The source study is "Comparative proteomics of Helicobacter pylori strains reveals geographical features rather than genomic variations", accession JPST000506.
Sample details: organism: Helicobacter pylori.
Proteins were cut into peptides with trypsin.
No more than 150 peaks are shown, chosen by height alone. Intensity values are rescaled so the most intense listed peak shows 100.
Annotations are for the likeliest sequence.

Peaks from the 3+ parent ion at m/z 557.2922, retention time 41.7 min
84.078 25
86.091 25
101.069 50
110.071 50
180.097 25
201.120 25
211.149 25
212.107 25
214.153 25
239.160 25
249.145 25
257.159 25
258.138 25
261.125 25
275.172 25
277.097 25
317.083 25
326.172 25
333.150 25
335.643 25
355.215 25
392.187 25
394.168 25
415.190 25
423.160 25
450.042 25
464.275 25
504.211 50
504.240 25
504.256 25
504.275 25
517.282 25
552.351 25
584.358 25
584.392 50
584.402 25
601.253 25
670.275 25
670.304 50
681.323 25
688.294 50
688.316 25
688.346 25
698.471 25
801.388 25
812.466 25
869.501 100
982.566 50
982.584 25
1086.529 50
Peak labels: y2 at 275.17, y7 at 812.47, y8 at 869.50, y9 at 982.57, b2 at 261.13, b4 at 504.21, b6 at 688.29, b7 at 801.39, y2-H2O at 257.16, b3-CH4SO at 326.17, b6-H2O at 670.28
Rank 1: LM[Oxidation]ENPSLGNNPLVQK (0.90)
PTMs: oxidation on M2
Formula: C71H120N20O24S
Calculated mass: 1668.8505 Da
Error: +2.6 ppm
Intensity explained: 28%
Bonds covered: 6 of 14
Observed mass: 1668.855 Da
Order not shown by the fragments: L1-M2, E3-N4, P5-S6, N9-V13, Q14-K15